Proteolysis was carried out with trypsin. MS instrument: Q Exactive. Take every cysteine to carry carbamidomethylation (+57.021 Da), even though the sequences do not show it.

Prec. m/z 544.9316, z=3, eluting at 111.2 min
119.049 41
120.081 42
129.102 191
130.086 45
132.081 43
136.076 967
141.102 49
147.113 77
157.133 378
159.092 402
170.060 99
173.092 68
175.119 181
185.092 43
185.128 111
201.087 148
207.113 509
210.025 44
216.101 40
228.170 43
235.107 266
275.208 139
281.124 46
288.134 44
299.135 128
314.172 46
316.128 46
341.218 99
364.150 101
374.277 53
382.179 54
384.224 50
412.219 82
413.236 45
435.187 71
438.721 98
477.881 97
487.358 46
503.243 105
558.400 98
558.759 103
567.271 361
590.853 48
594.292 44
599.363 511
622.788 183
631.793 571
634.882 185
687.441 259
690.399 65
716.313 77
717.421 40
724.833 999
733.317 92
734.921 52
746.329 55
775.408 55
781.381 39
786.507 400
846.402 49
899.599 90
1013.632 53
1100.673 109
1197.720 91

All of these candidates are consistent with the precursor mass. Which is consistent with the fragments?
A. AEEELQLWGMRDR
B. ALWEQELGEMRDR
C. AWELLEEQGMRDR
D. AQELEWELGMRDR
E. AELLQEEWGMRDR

Answer: B
b and y ions matched to peaks: 3 for A, 9 for B, 3 for C, 3 for D and 4 for E.

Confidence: very high
Assigned peaks: y11++ (724.833), y10++ (631.793), imm. W (159.092), a2 (157.133), y9++ (567.271), y10-H2O++ (622.788), y1 (175.119), b2 (185.128), y8++ (503.243), y9-NH3++ (558.759), y7++ (438.721), y11-NH3++ (716.313), y6-NH3 (746.329), y6++ (382.179), y12++ (781.381)
Probable co-eluting peptide: YAEAPSNIVEALVKK (3+), giving y1 (147.113), b2 (235.107), y2 (275.208), b3 (364.150), y3 (374.277), b4 (435.187), y4 (487.358), y5 (558.400), y6 (687.441), b7 (733.317), y7 (786.507), b8 (846.402), y9 (1013.632), y10 (1100.673), y11 (1197.720)